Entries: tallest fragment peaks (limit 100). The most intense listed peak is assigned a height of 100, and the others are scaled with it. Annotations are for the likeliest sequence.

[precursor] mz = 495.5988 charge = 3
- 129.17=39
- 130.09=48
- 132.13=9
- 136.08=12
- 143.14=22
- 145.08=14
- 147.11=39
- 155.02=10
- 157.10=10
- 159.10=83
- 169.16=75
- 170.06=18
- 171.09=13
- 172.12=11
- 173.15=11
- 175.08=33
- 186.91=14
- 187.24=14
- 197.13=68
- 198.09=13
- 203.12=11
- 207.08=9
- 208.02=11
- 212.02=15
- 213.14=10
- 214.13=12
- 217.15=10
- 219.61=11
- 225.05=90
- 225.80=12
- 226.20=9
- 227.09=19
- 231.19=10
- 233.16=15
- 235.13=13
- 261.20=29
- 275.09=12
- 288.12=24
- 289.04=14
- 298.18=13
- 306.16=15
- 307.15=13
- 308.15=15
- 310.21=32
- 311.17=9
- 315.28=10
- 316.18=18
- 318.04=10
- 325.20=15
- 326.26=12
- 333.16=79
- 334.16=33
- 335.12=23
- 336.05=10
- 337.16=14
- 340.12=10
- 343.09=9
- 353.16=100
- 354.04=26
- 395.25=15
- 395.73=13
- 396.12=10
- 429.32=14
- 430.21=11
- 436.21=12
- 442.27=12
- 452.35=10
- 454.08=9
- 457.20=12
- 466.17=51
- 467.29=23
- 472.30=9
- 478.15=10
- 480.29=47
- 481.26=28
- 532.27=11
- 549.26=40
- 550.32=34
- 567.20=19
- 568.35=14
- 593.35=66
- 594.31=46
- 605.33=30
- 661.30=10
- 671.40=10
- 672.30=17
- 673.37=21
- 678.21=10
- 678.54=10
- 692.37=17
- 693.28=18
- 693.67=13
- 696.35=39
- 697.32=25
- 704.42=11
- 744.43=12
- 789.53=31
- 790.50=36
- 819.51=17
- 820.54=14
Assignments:
129.17  y1-H2O
147.11  y1
159.10  W immonium
197.13  a2
207.08  b2-H2O
225.05  b2
316.18  y2-NH3
325.20  a3
333.16  y2
353.16  b3
354.04  b3 M+1
395.25  y6^2
466.17  b4
480.29  y3
549.26  b5-H2O
567.20  b5 or y9^2
593.35  y4
692.37  y5
696.35  b6
789.53  y6
ID: SHQLTEPVIFWK (almost certain, 99%)
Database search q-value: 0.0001 | Protein: Clathrin heavy chain linker core motif domain-containing protein (AB1Y20_005213, A0AB34J3M4) | Residues: 103-114 | Organism: Prymnesium parvum | Residues the ladder does not order: S1-H2, T5-E6

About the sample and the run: Biological source: Prymnesium parvum. The protein sample was treated with trypsin for digestion. MS instrument: Orbitrap Fusion | fragmentation: HCD. Low-resolution MS/MS; allow 0.5 m/z on fragment masses.